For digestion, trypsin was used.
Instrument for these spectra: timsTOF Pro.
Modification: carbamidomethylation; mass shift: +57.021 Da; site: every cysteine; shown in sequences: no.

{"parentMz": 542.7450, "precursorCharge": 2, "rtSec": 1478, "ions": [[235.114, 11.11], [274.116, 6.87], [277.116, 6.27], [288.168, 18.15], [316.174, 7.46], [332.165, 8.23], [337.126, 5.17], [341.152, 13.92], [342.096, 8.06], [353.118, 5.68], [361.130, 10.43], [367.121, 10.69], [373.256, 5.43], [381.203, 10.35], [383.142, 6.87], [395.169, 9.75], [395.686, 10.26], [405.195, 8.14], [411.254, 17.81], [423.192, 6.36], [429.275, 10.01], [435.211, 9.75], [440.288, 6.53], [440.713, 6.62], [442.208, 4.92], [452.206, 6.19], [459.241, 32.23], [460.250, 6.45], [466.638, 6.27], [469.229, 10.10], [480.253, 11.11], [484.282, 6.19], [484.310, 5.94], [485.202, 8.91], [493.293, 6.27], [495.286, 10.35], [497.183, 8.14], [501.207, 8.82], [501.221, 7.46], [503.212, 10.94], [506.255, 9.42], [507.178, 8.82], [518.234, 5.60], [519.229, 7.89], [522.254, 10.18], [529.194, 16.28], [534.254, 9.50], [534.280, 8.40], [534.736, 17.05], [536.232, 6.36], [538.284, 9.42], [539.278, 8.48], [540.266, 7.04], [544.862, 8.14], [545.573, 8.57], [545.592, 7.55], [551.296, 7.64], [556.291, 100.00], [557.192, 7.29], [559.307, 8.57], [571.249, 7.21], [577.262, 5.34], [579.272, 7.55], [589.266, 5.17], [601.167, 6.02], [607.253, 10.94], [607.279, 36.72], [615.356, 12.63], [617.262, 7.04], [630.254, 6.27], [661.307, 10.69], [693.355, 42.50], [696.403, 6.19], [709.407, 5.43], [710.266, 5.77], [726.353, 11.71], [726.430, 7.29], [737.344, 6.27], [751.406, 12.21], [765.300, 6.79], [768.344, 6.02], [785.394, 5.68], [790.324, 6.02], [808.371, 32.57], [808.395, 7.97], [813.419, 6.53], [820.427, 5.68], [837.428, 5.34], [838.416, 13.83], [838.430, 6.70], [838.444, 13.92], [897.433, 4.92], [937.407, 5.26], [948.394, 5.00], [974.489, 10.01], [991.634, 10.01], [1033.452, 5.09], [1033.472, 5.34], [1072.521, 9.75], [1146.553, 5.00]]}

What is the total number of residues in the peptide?
Residues: 8.

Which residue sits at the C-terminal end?
R (arginine).

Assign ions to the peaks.
459.24: y3 +HFR
556.29: y4 +P
693.36: y5 +H
808.40: y6 +D
937.41: y7 +E
277.12: b2 +FE
529.19: b4 +DH
442.21: y3-NH3
538.28: y4-H2O
539.28: y4-NH3
395.69: y6-H2O 2+
501.21: a4

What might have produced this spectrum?
FEDHPHFR (prob. 95%)

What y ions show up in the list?
y3, y4, y5, y6 and y7.

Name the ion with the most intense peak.
The ion at m/z 556.291 is y4, corresponding to the last 4 residues (PHFR), charge 1+.